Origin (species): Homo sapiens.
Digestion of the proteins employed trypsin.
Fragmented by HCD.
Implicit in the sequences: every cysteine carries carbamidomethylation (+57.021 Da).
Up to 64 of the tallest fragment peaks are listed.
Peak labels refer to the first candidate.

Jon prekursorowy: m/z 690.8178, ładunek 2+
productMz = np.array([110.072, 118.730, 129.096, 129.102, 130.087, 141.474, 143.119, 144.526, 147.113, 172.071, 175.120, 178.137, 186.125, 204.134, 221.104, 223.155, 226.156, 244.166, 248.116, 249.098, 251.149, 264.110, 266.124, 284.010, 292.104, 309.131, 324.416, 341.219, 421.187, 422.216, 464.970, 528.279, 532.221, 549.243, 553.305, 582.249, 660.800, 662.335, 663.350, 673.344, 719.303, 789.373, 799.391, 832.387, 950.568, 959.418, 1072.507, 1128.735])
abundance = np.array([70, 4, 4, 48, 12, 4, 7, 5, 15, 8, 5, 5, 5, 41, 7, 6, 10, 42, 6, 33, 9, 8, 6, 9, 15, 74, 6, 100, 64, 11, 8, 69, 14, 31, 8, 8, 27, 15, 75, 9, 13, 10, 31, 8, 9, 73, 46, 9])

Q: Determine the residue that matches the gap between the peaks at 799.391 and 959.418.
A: The gap is 160.027, which matches cysteine (C) with carbamidomethylation, residue mass 160.031.

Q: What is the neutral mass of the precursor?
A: 1379.621 Da, calculated as (m/z − 1.00728) × 2.

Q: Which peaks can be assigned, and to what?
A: 147.113: y1 +K, 204.134: y2 +G, 421.187: y4 +GC, 549.243: y5 +Q, 662.335: y6 +I, 799.391: y7 +H, 959.418: y8 +C, 1072.507: y9 +I, 172.071: b1 +(carb)-Q, 309.131: b2 +H, 422.216: b3 +I, 582.249: b4 +C, 719.303: b5 +H, 832.387: b6 +I, 129.102: y1-H2O, 130.087: y1-NH3, 186.125: y2-H2O, 532.221: y5-NH3, 292.104: b2-NH3, 223.155: internal HI-CO, 251.149: internal HI, 110.072: Imm-H

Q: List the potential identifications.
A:
#1 (carb)-QHICHIQGCGK | 0.99

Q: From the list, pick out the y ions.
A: y1, y2, y4, y5, y6, y7, y8 and y9.

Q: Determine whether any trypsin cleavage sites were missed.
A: None present.

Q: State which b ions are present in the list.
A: b1, b2, b3, b4, b5 and b6.